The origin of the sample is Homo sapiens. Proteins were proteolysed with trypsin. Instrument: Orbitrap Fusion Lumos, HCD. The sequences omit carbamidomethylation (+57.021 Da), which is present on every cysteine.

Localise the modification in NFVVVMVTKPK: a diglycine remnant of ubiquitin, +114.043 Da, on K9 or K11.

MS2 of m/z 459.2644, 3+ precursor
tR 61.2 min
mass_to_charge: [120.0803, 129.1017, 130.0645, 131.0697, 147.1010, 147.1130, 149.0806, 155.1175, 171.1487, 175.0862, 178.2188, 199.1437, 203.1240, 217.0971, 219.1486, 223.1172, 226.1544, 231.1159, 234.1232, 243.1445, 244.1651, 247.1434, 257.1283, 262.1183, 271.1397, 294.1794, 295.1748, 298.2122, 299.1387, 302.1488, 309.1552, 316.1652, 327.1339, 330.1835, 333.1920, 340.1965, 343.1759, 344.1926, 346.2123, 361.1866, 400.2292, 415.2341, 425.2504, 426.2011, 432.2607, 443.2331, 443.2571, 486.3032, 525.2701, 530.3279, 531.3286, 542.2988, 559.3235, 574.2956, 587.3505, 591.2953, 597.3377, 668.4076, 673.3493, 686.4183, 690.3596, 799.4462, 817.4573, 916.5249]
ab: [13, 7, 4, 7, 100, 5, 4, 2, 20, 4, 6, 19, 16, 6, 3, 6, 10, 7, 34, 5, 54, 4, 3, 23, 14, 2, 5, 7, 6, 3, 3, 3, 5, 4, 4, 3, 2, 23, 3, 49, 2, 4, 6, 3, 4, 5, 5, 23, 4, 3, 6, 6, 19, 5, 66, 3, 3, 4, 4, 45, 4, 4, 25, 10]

For y1 at 147.1130 and y2 at 244.1651, K9 gives a match and placement on K11 gives none. Modification site K9, peptide NFVVVMVTK(+114.04)PK.

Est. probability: 99%
Interpreted peaks:
y1: 147.1130
y2: 244.1651
y3: 486.3032
y4: 587.3505
y4++: 294.1794
y5: 686.4183
y6: 817.4573
y7: 916.5249
b2: 262.1183
b3: 361.1866
b5: 559.3235
b6: 690.3596
y1-H2O: 129.1017
y2-H2O: 226.1544
y5-H2O: 668.4076
y6-H2O: 799.4462
y6-H2O++: 400.2292
b3-H2O: 343.1759
b4-NH3: 443.2331
b5-NH3: 542.2988
a2: 234.1232
a3: 333.1920
a5: 531.3286
int(VV-CO): 171.1487
int(VV): 199.1437
int(FV-CO): 219.1486
int(VM): 231.1159
int(FV): 247.1434
int(VVV): 298.2122
int(VVM): 330.1835
int(K(+114.04)P): 340.1965
int(TK(+114.04)): 344.1926
int(FVV): 346.2123
int(VTK(+114.04)-H2O): 425.2504
int(VTK(+114.04)): 443.2571
Imm-F: 120.0803